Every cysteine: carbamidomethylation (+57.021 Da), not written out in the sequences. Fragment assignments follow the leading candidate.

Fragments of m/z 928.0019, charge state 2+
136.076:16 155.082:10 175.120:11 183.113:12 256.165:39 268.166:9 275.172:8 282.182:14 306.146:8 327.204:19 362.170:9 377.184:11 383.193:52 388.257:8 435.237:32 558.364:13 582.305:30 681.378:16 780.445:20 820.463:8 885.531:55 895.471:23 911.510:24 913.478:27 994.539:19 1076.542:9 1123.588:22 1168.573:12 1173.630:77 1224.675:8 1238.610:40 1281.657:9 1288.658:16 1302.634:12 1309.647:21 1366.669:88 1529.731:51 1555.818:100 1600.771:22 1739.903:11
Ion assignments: 183.113 = b2-18, 268.166 = internal PGI, 275.172 = y2, 282.182 = b3-18, 383.193 = internal PGID, 388.257 = y3, 558.364 = y5, 820.463 = y7, 1173.630 = y10, 1288.658 = y11, 1555.818 = y14
Suggested sequence: VTVPGIDPQQFDGIIQK (prob. 0.99)
Mods: none
Molecular formula: C84H135N21O26
Monoisotopic mass: 1853.9887 Da
Precursor error: +0.3 ppm
Intensity explained: 32%
Bond coverage: 7 of 16
Order taken from the database: V1-V3, P4-I6, P8-Q10, F11-D12, G13-I14, Q16-K17

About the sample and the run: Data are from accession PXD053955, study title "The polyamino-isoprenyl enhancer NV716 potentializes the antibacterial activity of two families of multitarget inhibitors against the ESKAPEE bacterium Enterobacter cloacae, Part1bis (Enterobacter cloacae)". The sample was taken from Enterobacter cloacae. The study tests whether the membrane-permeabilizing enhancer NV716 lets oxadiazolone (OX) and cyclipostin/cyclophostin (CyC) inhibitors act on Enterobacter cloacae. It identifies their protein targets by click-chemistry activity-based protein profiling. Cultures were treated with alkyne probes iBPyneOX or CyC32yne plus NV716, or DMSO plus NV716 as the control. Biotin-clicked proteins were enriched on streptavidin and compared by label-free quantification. The sample was digested using trypsin. The instrument was Q Exactive Plus. Fragments with a clear isotope pattern were recalculated as singly charged ions.